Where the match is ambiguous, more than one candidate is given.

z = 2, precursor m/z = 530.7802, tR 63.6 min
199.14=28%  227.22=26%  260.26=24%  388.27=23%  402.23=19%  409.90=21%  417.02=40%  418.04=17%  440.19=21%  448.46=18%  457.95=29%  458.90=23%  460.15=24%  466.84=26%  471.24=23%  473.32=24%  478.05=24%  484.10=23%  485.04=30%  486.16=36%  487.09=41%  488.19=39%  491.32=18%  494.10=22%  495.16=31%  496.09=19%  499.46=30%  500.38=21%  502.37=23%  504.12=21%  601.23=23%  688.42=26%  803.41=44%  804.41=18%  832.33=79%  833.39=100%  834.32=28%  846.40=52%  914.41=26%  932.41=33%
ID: GAEDSLEVLK
Conf.: 99%
Molecular formula: C45H77N11O18
Mass error: +1.0 ppm
Explained intensity: 26%
Bonds covered: 7 of 9
Neutral mass: 1059.546 Da
Order not shown by the fragments: L6-V8
Ion assignments:
- y2, 260.26
- y7++, 402.23
- b5, 460.15
- y8++, 466.84
- y4-NH3, 471.24
- y9++, 502.37
- y5, 601.23
- y6, 688.42
- y7, 803.41
- y7 isotope, 804.41
- b9, 914.41
- y8, 932.41

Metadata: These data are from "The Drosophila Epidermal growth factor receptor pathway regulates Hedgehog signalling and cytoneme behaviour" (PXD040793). The sample was prepared from Drosophila melanogaster. Sample details: material: whole larvae; genotype: act-Gal4, Gal80ts > UAS-Ihog-RFP; treatment: RFP-Trap pull-down of Ihog-RFP; time: 18 h transgene expression; extract: RFP-Trap immunoprecipitate. Digested with trypsin. Note that the data were acquired on LTQ Orbitrap Velos with CID fragmentation. The fragment scans are low resolution (about ±0.5 m/z).